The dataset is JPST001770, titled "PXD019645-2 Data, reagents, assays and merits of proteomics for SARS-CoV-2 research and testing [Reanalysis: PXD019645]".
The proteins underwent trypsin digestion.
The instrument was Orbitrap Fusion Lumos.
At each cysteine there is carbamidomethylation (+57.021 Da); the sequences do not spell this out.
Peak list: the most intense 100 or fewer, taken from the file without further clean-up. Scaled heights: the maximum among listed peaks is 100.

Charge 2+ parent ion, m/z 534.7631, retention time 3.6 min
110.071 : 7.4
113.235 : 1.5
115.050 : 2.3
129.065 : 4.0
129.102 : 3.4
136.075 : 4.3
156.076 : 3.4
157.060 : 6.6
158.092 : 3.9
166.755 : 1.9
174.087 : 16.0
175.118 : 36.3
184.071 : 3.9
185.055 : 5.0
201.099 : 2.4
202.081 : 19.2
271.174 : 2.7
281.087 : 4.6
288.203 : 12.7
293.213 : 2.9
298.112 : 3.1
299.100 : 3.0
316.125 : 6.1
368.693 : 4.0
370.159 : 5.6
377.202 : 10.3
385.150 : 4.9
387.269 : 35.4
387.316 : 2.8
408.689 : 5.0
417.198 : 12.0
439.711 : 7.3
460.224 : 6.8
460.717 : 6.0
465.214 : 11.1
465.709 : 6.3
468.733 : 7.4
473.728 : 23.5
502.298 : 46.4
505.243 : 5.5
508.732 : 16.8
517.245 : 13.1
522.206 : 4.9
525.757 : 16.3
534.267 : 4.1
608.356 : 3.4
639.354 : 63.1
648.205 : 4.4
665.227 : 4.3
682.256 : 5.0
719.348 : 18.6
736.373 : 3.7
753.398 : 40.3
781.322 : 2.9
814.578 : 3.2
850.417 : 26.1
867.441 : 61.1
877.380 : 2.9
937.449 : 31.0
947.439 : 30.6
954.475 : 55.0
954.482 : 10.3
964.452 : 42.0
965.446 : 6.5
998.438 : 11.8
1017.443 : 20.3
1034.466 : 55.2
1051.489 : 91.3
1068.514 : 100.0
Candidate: NSNNHDVLR, probability 0.99
PTMs: none | Calculated mass: 1067.5108 Da | Mass error: +0.8 ppm | Matched intensity: 57% | Cleavages seen: 8 of 8 | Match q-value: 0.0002 | Precursor neutral mass: 1067.512 Da
Matched peaks: 1068.514 precursor, 639.354 y5, 867.441 y7, 954.475 y8, 502.298 y4, 753.398 y6, 175.118 y1, 387.269 y3, 937.449 y8-NH3, 850.417 y7-NH3, 202.081 b2, 525.757 precursor-H2O²⁺, 174.087 a2, 288.203 y2, 377.202 y6²⁺, 468.733 y8-H2O²⁺, 110.071 imm. H, 316.125 b3, 682.256 b6, 185.055 b2-NH3, 665.227 b6-NH3, 368.693 y6-NH3²⁺, 184.071 b2-H2O, 158.092 y1-NH3, 736.373 y6-NH3, 298.112 b3-H2O, 299.100 b3-NH3, 877.380 b8-NH3, 781.322 b7, 271.174 y2-NH3